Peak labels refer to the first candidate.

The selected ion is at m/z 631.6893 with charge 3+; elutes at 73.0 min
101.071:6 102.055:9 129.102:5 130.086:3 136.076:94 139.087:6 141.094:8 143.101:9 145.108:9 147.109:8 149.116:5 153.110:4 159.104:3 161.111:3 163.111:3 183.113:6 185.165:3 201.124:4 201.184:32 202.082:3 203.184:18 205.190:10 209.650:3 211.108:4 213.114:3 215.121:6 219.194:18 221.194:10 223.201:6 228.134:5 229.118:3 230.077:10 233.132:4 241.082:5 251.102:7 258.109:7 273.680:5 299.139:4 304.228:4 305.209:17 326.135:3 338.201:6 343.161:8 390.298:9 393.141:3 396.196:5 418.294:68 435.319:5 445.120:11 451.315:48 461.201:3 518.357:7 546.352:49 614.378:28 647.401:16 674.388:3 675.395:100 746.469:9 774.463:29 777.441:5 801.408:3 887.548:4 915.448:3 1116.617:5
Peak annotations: {"imm Q": 101.07, "imm E": 102.06, "imm Y": 136.08, "int(EV-28)": 201.12, "int(ND-28)": 202.08, "int(EV-18)": 211.11, "int(LN)": 228.13, "int(EV)": 229.12, "int(ND)": 230.08, "int(QE)": 258.11, "whole tag": 305.21, "int(LND)": 343.16, "a1": 390.30, "int(NDY)": 393.14, "b1": 418.29, "y1": 451.32, "a2": 518.36, "b2": 546.35, "y2": 614.38, "a3": 647.40, "b3": 675.40, "a4": 746.47, "b4": 774.46, "y3": 777.44, "b5": 887.55, "b7": 1116.62}
Suggested sequence: (itraq8)-LQEVLNDYYK(itraq8)
Posterior probability: 99%
Share of listed intensity explained: 69%
From protein: Protein LTV1 homolog (Ltv1, Q68FR7)
Protein positions: 289-298
Order not fixed by the main ion series: N6-D7

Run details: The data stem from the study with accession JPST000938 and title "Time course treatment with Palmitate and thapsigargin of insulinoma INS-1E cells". Material from Rattus rattus was analysed. The proteins underwent trypsin digestion. Mass spectrometer: LTQ Orbitrap Velos. Fragmentation method: HCD.